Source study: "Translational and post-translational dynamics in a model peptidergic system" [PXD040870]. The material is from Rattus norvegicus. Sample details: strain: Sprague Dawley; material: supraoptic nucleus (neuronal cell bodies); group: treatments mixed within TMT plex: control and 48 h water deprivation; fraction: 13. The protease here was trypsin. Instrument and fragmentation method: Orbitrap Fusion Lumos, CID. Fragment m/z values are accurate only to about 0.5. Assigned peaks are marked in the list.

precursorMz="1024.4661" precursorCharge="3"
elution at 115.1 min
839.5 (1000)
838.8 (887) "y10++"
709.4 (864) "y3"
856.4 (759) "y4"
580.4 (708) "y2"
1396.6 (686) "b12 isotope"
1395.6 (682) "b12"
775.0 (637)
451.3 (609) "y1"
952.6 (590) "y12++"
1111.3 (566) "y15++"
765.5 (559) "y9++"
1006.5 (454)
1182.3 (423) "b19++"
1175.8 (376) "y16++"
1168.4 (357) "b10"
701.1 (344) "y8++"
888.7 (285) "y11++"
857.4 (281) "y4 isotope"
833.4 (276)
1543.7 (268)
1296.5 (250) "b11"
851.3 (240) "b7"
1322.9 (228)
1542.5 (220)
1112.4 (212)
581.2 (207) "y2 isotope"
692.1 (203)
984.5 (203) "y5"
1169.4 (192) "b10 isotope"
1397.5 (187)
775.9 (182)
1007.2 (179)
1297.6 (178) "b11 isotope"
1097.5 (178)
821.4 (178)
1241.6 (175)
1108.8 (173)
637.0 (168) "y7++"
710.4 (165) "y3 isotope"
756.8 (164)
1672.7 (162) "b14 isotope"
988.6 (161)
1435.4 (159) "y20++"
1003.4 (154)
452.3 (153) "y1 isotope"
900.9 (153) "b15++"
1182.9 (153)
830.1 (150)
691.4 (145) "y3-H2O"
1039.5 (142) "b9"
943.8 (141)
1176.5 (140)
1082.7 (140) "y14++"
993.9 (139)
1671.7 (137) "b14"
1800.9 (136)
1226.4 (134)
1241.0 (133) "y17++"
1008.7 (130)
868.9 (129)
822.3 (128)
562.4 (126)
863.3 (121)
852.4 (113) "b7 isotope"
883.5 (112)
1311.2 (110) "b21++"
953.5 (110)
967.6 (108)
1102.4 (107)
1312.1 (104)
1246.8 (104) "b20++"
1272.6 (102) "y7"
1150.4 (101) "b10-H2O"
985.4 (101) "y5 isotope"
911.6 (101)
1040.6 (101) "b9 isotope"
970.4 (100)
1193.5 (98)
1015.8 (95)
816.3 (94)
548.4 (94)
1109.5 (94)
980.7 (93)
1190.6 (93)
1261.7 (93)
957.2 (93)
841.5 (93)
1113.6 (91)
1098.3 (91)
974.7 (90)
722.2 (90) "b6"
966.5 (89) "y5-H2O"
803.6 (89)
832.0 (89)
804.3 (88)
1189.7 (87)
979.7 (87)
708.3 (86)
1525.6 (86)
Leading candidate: TTPQYMEGMEQVFEQC(+57.02)QQFEEK(+304.21) [99%]
Modifications: carbamidomethylation on C16 and a TMTpro tag on K22 | Formula: C126[13C]7H200N30[15N]2O45S3 | Backbone bonds with an ion: 17 of 21 | Observed mass: 3070.376 Da